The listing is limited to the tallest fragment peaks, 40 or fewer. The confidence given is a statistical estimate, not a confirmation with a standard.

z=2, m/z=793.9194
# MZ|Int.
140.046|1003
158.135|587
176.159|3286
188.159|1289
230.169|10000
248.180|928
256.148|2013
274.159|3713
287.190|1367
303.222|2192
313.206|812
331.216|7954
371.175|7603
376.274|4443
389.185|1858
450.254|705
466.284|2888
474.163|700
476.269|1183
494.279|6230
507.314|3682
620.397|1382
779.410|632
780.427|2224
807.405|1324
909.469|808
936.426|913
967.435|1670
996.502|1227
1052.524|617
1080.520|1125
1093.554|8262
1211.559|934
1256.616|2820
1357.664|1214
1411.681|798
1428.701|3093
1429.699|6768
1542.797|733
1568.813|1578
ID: (tmt)-TYPSEC(cam)IMK(tmt)
How sure: very strong
Mods: a TMT 6/10/11-plex tag on the N-terminus, carbamidomethylation on C6 and a TMT 6/10/11-plex tag on K9
Formula: C64[13C]8H117N13[15N]2O20S2
Mass error: -0.5 ppm
Matched intensity: 61%
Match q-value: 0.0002
Protein: Kazal-like domain-containing protein (NEMVEDRAFT_v1g107573, A7S7E5)
Residues: 358-366
Neutral mass: 1585.824 Da
Explained peaks:
- intact tag, 230.169
- a1, 303.222
- b1, 331.216
- y1, 376.274
- a2, 466.284
- internal-PSEC(cam), 474.163
- b2-H2O, 476.269
- b2, 494.279
- y2, 507.314
- y3, 620.397
- a5, 779.410
- y4, 780.427
- b5, 807.405
- y5, 909.469
- b6, 967.435
- y6, 996.502
- a7, 1052.524
- b7, 1080.520
- y7, 1093.554
- b8, 1211.559
- y8, 1256.616

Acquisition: Taxon: Nematostella vectensis. The sample: material: decellularized mesoglea (extracellular matrix). Protein digestion was performed with trypsin. Note that the instrument was Q Exactive.